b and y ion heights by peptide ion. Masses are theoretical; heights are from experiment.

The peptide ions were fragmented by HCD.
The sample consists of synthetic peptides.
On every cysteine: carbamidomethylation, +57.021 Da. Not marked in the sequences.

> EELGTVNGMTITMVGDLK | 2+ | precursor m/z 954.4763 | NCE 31
mass=147.113;height=50 (y1)
mass=259.092;height=84 (b2)
mass=260.197;height=39 (y2)
mass=372.177;height=17 (b3)
mass=432.245;height=100 (y4)
mass=531.314;height=50 (y5)
mass=662.354;height=35 (y6)
mass=763.402;height=72 (y7)
mass=800.378;height=1 (b8)
mass=876.486;height=17 (y8)
mass=931.419;height=9 (b9)
mass=977.534;height=55 (y9)
mass=1165.596;height=38 (y11)
mass=1279.638;height=87 (y12)
mass=1378.707;height=18 (y13)
mass=1536.776;height=18 (y15)
mass=1649.860;height=12 (y16)

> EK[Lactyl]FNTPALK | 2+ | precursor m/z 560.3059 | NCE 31
mass=147.113;height=54 (y1)
mass=260.197;height=25 (y2)
mass=296.142;height=1 (b4++)
mass=330.166;height=31 (b2)
mass=331.234;height=8 (y3)
mass=428.287;height=74 (y4)
mass=477.234;height=7 (b3)
mass=487.253;height=7 (b8++)
mass=495.785;height=11 (y8++)
mass=529.334;height=22 (y5)
mass=643.377;height=54 (y6)
mass=790.446;height=100 (y7)
mass=860.415;height=3 (b7)
mass=990.562;height=2 (y8)

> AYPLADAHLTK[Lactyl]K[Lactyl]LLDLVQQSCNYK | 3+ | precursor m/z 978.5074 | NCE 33
mass=147.113;height=31 (y1)
mass=235.108;height=39 (b2)
mass=310.176;height=53 (y2)
mass=332.160;height=19 (b3)
mass=424.219;height=44 (y3)
mass=445.245;height=5 (b4)
mass=516.282;height=8 (b5)
mass=702.346;height=6 (b7)
mass=727.388;height=100 (b12++)
mass=783.930;height=11 (b13++)
mass=839.405;height=15 (b8)
mass=840.472;height=8 (b14++)
mass=897.985;height=6 (b15++)
mass=952.489;height=35 (b9)
mass=1048.059;height=67 (y16++)
mass=1053.536;height=31 (b10)
mass=1152.107;height=12 (y18++)
mass=1253.652;height=79 (b11)
mass=1453.769;height=62 (b12)
mass=1566.853;height=29 (b13)
mass=1679.937;height=7 (b14)
mass=1794.964;height=14 (b15)
mass=1908.048;height=4 (b16)